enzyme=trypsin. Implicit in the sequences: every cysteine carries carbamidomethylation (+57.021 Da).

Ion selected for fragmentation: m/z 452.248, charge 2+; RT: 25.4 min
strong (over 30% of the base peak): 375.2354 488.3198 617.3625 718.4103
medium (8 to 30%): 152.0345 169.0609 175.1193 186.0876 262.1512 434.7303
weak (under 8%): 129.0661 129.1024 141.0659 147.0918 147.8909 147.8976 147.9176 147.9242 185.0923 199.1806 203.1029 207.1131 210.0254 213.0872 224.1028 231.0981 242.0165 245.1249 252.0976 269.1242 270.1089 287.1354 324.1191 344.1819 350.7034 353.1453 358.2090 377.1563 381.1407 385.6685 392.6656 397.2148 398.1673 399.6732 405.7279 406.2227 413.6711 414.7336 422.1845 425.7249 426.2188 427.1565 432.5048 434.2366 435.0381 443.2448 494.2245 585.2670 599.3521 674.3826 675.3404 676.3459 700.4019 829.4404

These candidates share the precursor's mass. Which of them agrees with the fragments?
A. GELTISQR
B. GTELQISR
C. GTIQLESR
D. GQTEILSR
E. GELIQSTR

Choice D, GQTEILSR. The b and y ions that match come to 1 for A, 3 for B, 2 for C, 8 for D and 1 for E.

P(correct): 99%
Ion assignments: y(1) = 175.1193, y(2) = 262.1512, y(3) = 375.2354, y(4) = 488.3198, y(5) = 617.3625, y(6) = 718.4103, b(2) = 186.0876, b(3) = 287.1354, y(2)-NH3 = 245.1249, y(3)-NH3 = 358.2090, y(5)-H2O = 599.3521, y(6)-H2O = 700.4019, y(6)-H2O 2+ = 350.7034, y(7)-NH3 = 829.4404, y(7)-H2O 2+ = 414.7336, b(2)-NH3 = 169.0609, b(3)-H2O = 269.1242, b(3)-NH3 = 270.1089, b(4)-H2O = 398.1673, p-H2O 2+ = 443.2448, internal-TE-CO = 203.1029, internal-TE-H2O = 213.0872, internal-TE = 231.0981, internal-TEI = 344.1819